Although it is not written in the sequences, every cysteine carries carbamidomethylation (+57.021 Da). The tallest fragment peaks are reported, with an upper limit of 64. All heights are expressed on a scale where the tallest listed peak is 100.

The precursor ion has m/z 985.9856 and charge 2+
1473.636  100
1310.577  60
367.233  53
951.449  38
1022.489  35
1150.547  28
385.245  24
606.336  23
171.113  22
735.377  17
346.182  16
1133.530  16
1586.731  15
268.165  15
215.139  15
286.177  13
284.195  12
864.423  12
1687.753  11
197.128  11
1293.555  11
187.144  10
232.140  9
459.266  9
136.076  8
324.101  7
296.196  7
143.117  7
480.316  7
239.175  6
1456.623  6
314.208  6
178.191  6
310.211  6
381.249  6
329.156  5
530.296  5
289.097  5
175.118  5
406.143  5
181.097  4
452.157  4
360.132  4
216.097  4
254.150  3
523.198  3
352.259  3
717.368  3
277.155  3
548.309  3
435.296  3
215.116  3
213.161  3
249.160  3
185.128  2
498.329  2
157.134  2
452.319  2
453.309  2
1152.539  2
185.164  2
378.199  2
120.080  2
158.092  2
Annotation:
  175.118 y1
  232.140 y2
  346.182 y3
  459.266 y4
  606.336 y5
  735.377 y6
  864.423 y7
  951.449 y8
  1022.489 y9
  1150.547 y10
  1310.577 y11
  1473.636 y12
  1586.731 y13
  1687.753 y14
  171.113 b2
  284.195 b3
  385.245 b4
  498.329 b5
  158.092 y1-NH3
  215.116 y2-NH3
  329.156 y3-NH3
  717.368 y6-H2O
  1133.530 y10-NH3
  1293.555 y11-NH3
  1456.623 y12-NH3
  367.233 b4-H2O
  480.316 b5-H2O
  143.117 a2
  157.134 internal AI-CO
  185.128 internal AI
  187.144 internal IT-CO
  197.128 internal IT-H2O
  215.139 internal IT
  249.160 internal IY-CO
  268.165 internal AIT-H2O
  277.155 internal IY
  286.177 internal AIT
  289.097 internal CQ
  324.101 internal YC
  360.132 internal CQA
  378.199 internal TIY
  452.157 internal YCQ
  523.198 internal YCQA
  120.080 imm. F
  136.076 imm. Y
Leading candidate: VAITIYCQASEEFLNGR
How sure: secure, 99%
Modifications: only the fixed ones
Formula: C86H135N23O28S
Calculated monoisotopic mass: 1969.9568 Da
Explained intensity: 89%
Bonds covered: 15 of 16
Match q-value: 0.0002
Neutral mass: 1969.957 Da
Order taken from the database: V1-A2

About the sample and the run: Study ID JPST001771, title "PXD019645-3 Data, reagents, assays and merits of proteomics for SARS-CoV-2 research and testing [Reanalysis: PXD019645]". The sample: material: cells. Proteolysis was carried out with trypsin. For these measurements the instrument was Orbitrap Fusion Lumos.